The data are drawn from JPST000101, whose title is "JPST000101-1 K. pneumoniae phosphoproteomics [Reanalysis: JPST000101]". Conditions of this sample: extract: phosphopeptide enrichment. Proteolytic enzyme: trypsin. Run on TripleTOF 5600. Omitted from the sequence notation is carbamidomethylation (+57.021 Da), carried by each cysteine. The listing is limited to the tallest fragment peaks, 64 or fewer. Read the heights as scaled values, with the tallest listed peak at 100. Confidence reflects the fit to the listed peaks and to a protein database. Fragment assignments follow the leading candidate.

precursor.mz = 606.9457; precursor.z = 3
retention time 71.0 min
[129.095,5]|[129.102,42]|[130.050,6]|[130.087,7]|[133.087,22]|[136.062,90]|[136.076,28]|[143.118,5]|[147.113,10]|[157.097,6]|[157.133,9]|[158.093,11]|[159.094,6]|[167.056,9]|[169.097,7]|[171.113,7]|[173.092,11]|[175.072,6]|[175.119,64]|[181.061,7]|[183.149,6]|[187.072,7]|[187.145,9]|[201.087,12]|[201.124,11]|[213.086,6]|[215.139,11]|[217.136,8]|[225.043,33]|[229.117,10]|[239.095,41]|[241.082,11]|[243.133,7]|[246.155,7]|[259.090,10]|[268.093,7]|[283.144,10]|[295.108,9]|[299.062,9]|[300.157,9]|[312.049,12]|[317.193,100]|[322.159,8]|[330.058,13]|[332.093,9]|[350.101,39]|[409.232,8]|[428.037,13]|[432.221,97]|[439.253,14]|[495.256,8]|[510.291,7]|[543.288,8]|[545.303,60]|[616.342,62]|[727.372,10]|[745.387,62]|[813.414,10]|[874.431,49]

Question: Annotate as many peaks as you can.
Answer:
y1	175.12
y2	246.16
y3	317.19
y4	432.22
y5	545.30
y6	616.34
y7	745.39
y8	874.43
b3	350.10
y1-NH3	158.09
y6-NH3^2+	300.16
y7-H2O	727.37
b3-H2O	332.09
a2	175.07
int AT	173.09
int DA	187.07
int TL-CO	187.15
int EA	201.09
int ID-CO	201.12
int TL	215.14
int ID	229.12
int EE-H2O	241.08
int LE	243.13
int EE	259.09
imm(Y)	136.08

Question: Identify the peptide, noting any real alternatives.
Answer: DSM[Oxidation]FYATLEEAIDAAR
Confidence: 99%